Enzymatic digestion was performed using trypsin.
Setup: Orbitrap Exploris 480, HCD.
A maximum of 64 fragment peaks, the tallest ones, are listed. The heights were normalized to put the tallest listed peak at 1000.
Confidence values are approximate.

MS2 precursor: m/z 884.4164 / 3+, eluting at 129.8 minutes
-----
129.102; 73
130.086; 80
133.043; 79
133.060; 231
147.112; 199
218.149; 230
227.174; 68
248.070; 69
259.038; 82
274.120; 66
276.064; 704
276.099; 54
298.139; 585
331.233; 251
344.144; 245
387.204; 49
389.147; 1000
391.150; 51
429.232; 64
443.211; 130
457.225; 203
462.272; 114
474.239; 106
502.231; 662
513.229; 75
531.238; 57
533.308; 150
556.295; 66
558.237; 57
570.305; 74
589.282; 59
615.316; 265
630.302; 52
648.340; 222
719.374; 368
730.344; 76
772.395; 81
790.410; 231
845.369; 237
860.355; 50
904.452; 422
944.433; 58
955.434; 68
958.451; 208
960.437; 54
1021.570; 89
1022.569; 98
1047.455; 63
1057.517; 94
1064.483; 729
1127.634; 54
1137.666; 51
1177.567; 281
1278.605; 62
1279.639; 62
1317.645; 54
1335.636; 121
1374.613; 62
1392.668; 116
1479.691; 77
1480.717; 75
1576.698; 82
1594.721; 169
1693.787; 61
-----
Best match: DC[Carbamidomethyl]LLIDDIVDSGGTLC[Carbamidomethyl]NAADAMLAK
Certainty: 0.99
Formula: C109H183N29O41S3; Calculated monoisotopic mass: 2650.2288 Da; Share of listed intensity explained: 79%; Cleavages seen: 23 of 24; Order not fixed by the main ion series: D1-C2
Annotation:
mz,ion
129.102,y1-H2O
130.086,y1-NH3
133.043,immonium C(cam)
147.112,y1
218.149,y2
227.174,int(LL)
248.070,a2
274.120,int(C[Carbamidomethyl]L)
276.064,b2
331.233,y3
344.144,int(IDD)
387.204,int(C[Carbamidomethyl]LL)
389.147,b3
443.211,int(DDIV)
457.225,int(LIDD)
462.272,y4
474.239,a4
502.231,b4
533.308,y5
589.282,y11++
615.316,b5
648.340,y6
719.374,y7
730.344,b6
772.395,y8-H2O
790.410,y8
845.369,b7
904.452,y9
958.451,b8
1047.455,y10-NH3
1057.517,b9
1064.483,y10
1177.567,y11
1278.605,y12
1335.636,y13
1392.668,y14
1479.691,y15
1576.698,y16-H2O
1594.721,y16
1693.787,y17